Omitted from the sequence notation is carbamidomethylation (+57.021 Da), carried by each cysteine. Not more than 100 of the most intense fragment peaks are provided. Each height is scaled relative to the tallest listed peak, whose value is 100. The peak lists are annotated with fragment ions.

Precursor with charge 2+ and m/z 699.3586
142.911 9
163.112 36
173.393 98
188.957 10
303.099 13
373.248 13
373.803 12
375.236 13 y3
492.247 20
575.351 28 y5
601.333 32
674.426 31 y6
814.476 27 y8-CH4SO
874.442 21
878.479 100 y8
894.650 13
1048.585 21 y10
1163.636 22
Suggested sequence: FSDGIGM(ox)VSILSR (highly likely)
Modified residues: oxidation on M7; Formula: C60H100N16O20S; Calculated monoisotopic mass: 1396.7021 Da; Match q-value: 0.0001; Protein's organism: Ferrimicrobium acidiphilum; Residues whose order the peaks leave open: F1-D3, G4-I5, G6-M7, S9-I10, L11-R13

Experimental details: Taxon: Ferrimicrobium acidiphilum DSM 19497. Experimental condition: run type: fraction series; strain: DSM 19497; material: cells; fraction: basic reverse phase fraction 02. Protease used: trypsin. Fragmentation: HCD; instrument: Orbitrap Fusion.